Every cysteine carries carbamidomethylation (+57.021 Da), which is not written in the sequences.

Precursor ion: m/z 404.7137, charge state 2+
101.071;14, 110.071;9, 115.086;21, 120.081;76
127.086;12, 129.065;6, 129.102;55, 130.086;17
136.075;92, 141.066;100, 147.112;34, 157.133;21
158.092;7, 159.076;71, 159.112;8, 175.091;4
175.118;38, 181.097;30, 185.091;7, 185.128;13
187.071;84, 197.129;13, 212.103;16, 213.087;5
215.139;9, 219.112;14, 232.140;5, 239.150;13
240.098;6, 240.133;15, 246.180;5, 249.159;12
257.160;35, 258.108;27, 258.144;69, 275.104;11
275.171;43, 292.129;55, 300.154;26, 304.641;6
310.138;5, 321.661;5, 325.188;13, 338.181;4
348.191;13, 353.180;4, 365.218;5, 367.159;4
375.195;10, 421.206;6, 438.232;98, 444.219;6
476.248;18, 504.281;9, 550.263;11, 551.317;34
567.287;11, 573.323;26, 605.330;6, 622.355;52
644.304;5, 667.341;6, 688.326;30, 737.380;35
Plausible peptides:
  ADALYQK [firm, 99%]
Mods: none; Explained intensity: 61%
Identified fragments: 101.071 (immonium Q) | 129.102 (y1-H2O) | 130.086 (y1-NH3) | 136.075 (immonium Y) | 147.112 (y1) | 157.133 (internal-AL-CO) | 159.076 (a2) | 185.128 (internal-AL) | 187.071 (b2) | 240.098 (b3-H2O) | 257.160 (y2-H2O) | 258.108 (b3) | 258.144 (y2-NH3) | 275.171 (y2) | 292.129 (internal-YQ) | 300.154 (internal-DAL) | 348.191 (internal-ALY) | 353.180 (b4-H2O) | 421.206 (y3-NH3) | 438.232 (y3) | 476.248 (internal-ALYQ) | 551.317 (y4) | 605.330 (y5-NH3) | 622.355 (y5) | 644.304 (b6-H2O) | 737.380 (y6)

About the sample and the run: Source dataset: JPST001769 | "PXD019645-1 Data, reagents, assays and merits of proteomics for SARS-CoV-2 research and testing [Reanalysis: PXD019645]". Peptides were produced with trypsin as the protease. Measured on Orbitrap Fusion Lumos.